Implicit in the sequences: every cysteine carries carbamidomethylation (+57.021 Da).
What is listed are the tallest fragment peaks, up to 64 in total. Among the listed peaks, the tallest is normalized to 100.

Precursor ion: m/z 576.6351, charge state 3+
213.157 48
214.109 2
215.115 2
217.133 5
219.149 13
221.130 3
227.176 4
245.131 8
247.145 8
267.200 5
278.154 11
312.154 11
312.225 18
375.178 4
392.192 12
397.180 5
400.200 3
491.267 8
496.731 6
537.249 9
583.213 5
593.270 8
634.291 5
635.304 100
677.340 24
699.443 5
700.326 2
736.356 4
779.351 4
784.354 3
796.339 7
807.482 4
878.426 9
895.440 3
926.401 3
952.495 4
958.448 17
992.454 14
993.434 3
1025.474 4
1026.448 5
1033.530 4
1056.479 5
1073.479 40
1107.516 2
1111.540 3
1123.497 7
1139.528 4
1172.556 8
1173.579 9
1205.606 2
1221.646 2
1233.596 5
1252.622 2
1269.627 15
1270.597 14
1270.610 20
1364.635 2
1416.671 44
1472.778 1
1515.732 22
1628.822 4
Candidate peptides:
1. VLVFPVDGSHWVNMK - 99%
Formula: C81H122N20O20S; Calculated monoisotopic mass: 1726.8865 Da; Matched intensity: 68%; Bond coverage: 11 of 14; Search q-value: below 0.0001; Precursor neutral mass: 1726.883 Da; Residues whose order the peaks leave open: G8-H10, M14-K15
Ion assignments:
  213.16 b2
  219.15 int VF-CO
  247.15 int VF
  278.15 y2
  312.15 int PVD
  312.23 b3
  392.19 y3
  400.20 int WVN
  491.27 y4
  537.25 y9++
  593.27 int PVDGSH
  635.30 y11++
  677.34 y5
  700.33 y12-NH3++
  958.45 y8
  1033.53 b10-H2O
  1073.48 y9
  1172.56 y10
  1269.63 y11
  1416.67 y12
  1515.73 y13
  1628.82 y14

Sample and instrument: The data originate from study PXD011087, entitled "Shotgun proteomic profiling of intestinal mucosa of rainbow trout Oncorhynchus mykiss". Sample organism: Oncorhynchus mykiss. Conditions of this sample: material: posterior intestinal mucosa; treatment: Yersinia ruckeri biotype 2 (A7959-11) bath exposure; time: 3 days post exposure; extract: FASP tryptic digest. Digestion was done with trypsin. Spectra were acquired on TripleTOF 5600.